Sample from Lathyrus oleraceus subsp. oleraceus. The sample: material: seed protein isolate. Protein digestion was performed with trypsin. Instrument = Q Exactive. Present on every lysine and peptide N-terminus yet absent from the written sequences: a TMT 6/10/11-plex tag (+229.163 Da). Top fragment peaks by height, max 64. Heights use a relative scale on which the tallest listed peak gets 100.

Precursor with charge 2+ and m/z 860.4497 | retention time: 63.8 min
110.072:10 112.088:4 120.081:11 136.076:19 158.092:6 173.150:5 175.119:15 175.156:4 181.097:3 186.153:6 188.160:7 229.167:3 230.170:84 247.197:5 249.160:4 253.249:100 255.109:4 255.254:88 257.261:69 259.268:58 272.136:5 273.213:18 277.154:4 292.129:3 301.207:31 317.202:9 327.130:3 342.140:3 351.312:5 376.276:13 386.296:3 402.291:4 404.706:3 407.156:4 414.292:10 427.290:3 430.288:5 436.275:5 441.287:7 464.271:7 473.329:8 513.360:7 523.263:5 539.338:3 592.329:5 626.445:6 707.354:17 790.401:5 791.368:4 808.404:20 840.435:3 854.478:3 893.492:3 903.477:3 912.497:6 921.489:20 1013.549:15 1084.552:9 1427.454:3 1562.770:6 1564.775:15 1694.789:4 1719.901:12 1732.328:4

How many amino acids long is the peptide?
12 residues in total.

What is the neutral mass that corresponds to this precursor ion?
That works out to 1718.885 Da: (m/z − 1.00728) × 2.

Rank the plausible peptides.
AYQDTLYLFSNR
ID confidence: very high

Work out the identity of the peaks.
230.170 intact tag
301.207 b1
808.404 b5
921.489 b6
136.076 Imm-Y
273.213 a1
707.354 b4
1013.549 y8
175.119 y1
1719.901 precursor
120.081 Imm-F
1084.552 b7
464.271 b2
158.092 y1-NH3
912.497 y7
272.136 y2-NH3
592.329 b3
523.263 y4
790.401 b5-H2O
436.275 a2
407.156 int(YQD)
112.088 Imm-R-NH3
893.492 a6
903.477 b6-H2O